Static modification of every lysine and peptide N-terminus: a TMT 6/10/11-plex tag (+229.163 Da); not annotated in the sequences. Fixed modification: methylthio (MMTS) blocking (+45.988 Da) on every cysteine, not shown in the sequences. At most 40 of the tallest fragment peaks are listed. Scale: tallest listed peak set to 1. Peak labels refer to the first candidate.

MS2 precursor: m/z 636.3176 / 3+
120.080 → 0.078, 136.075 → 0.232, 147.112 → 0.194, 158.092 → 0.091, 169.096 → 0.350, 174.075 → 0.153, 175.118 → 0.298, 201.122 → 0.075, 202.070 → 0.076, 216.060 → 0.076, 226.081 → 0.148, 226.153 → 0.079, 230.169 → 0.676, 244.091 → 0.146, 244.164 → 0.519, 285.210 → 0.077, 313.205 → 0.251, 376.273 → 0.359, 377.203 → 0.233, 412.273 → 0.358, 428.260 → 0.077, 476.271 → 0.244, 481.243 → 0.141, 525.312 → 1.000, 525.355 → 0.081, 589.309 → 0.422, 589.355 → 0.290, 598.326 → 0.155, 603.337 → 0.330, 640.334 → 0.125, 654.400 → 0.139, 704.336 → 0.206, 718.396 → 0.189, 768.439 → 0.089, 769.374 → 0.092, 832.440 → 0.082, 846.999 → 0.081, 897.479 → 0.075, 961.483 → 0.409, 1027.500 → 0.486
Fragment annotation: 175.118 y1 +R; 589.309 y5; 704.336 y6 +D; 377.203 b1 +M(+15.99); 476.271 b2 +V; 589.355 b3 +I; 718.396 b4 +E; 832.440 b5 +N; 961.483 b6 +E; 158.092 y1-NH3; 428.260 y4-CH4SO; 525.312 y5-CH4SO; 640.334 y6-CH4SO; 769.374 y7-CH4SO; 412.273 b2-CH4SO; 525.355 b3-CH4SO; 654.400 b4-CH4SO; 768.439 b5-CH4SO; 897.479 b6-CH4SO; 230.169 tag ion
Call: M(+15.99)VIENELEDPAVM(+15.99)R - 99%
PTMs: oxidation on M1 and oxidation on M13 | Chemical formula: C77[13C]4H136N19[15N]O28S2 | Error: -3.6 ppm | Backbone bonds with an ion: 9 of 13 | Species: Rattus norvegicus | Observed mass: 1905.931 Da

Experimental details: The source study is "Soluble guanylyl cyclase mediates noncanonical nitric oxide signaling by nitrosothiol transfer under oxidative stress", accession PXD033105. Species in the dataset: Mus musculus and Rattus norvegicus. Proteins digested with trypsin, TMT 10-plex labelled, pooled, high-pH RP fractionated; biotinylated (formerly S-nitrosated) peptides enriched by avidin affinity; nano-LC C18 on Orbitrap, data-dependent CID MS/MS. The protein sample was treated with trypsin for digestion. Acquisition instrument: Q Exactive HF.